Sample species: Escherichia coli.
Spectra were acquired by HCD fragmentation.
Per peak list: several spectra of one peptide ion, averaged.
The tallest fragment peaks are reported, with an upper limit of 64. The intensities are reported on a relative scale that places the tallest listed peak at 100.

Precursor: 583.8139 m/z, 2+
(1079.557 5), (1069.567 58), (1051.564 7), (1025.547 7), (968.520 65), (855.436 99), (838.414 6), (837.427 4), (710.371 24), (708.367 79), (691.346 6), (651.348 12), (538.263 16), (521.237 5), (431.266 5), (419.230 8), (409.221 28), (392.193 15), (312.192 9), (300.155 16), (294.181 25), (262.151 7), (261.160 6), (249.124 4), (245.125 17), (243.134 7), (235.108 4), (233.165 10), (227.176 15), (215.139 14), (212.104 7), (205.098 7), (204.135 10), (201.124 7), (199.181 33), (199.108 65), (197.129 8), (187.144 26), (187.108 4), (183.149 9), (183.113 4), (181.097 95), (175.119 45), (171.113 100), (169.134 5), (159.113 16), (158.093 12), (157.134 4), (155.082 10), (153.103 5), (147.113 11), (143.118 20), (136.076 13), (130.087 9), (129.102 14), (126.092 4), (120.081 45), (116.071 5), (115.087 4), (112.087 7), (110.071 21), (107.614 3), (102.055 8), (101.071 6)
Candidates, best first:
1. PTLFGLEFSR	99%
Mods: none | Formula: C55H83N13O15 | Theoretical neutral mass: 1165.6132 Da | Backbone bonds with an ion: 9 of 9 | Source protein: High-affinity branched-chain amino acid transport system permease protein LivM (livM, P22729) | Organism: Escherichia coli | Residues the ladder does not order: none
Peak assignments: 171.113 is a2; 855.436 is y7; 181.097 is b2-H2O; 708.367 is y6; 199.108 is b2; 968.520 is y8; 1069.567 is y9; 120.081 is Imm-F; 175.119 is y1; 409.221 is y3; 187.144 is int TL-CO; 294.181 is b3-H2O; 245.125 is y2-NH3; 538.263 is y4; 300.155 is int GLE; 392.193 is y3-NH3; 215.139 is int TL; 651.348 is y5; 158.093 is y1-NH3; 233.165 is int LF-CO; 312.192 is b3; 102.055 is Imm-E; 419.230 is int TLFG; 197.129 is int TL-H2O; 262.151 is y2; 112.087 is Imm-R-NH3; 205.098 is int FG; 243.134 is int LE; 1051.564 is y9-H2O; 838.414 is y7-NH3; 691.346 is y6-NH3; 261.160 is int LF; 521.237 is y4-NH3; 431.266 is int LFGL; 837.427 is y7-H2O; 235.108 is int FS